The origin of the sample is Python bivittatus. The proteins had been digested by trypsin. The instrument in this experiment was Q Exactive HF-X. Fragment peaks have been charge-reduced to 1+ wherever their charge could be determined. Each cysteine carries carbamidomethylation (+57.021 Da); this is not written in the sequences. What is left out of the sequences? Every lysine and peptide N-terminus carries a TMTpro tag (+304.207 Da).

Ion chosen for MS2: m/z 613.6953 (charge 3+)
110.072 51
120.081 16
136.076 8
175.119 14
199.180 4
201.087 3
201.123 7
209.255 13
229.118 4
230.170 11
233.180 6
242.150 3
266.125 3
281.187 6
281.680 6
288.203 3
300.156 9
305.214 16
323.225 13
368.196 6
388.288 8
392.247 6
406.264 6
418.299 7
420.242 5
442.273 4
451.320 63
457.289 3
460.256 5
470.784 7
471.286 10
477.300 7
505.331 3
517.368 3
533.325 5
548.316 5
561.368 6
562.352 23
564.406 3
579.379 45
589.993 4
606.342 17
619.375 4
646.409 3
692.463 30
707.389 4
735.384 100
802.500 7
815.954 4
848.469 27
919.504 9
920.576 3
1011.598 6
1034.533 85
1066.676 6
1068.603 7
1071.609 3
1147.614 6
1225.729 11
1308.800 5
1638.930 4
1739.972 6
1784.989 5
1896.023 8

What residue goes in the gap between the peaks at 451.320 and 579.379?
Subtraction gives 128.059, which matches the residue mass of glutamine (Q) (128.059).

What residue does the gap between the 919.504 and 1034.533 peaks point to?
The residue matching the gap of 115.029 is aspartate (D), residue mass 115.027.

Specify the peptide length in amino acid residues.
11 residues.

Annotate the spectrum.
y1: 451.320
y2: 579.379
y3: 692.463
y5: 920.576
b1: 406.264
b2: 477.300
b3: 606.342
b4: 735.384
b5: 848.469
b6: 919.504
b7: 1034.533
b8: 1147.614
y2-H2O: 561.368
y2-NH3: 562.352
y2-NH3++: 281.680
a4: 707.389
int(AE): 201.087
int(DI-CO): 201.123
int(DI): 229.118
int(IQ): 242.150
int(IAD): 300.156
intact tag: 305.214

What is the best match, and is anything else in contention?
TAEEIADIIQK, probability 99%

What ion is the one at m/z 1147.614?
m/z 1147.614 is due to b8, that is, the first 8 residues (TAEEIADI), charge 1+.